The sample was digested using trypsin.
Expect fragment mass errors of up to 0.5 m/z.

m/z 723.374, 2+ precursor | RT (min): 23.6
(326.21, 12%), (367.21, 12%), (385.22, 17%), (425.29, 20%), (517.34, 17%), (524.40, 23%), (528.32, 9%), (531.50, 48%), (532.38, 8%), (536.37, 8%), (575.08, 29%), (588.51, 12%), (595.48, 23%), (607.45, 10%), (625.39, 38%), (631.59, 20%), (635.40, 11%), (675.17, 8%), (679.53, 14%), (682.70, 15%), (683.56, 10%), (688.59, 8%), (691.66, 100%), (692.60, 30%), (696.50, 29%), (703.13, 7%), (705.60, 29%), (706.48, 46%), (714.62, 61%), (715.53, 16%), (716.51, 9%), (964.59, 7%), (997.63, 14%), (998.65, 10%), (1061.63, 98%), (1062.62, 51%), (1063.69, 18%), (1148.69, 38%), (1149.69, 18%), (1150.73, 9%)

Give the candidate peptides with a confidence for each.
PSLSPTM[Oxidation]QAGTIAR
Estimated probability: 0.99
Could also be: none in contention

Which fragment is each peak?
517.34 y5; 588.51 y6; 964.59 y9; 1061.63 y10; 531.50 y10++; 1148.69 y11; 575.08 y11++; 631.59 y12++; 675.17 y13++; 385.22 b4; 367.21 b4-H2O; 714.62 p-H2O++; 1062.62 y10 isotope; 1149.69 y11 isotope

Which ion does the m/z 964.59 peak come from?
What appears at m/z 964.59 is y9, namely the last 9 residues (TMQAGTIAR), charge 1+.

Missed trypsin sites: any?
No missed sites.

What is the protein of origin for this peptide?
Dihydrolipoyllysine-residue acetyltransferase component of pyruvate dehydrogenase complex, mitochondrial (DLAT, P10515), residues 97 to 110.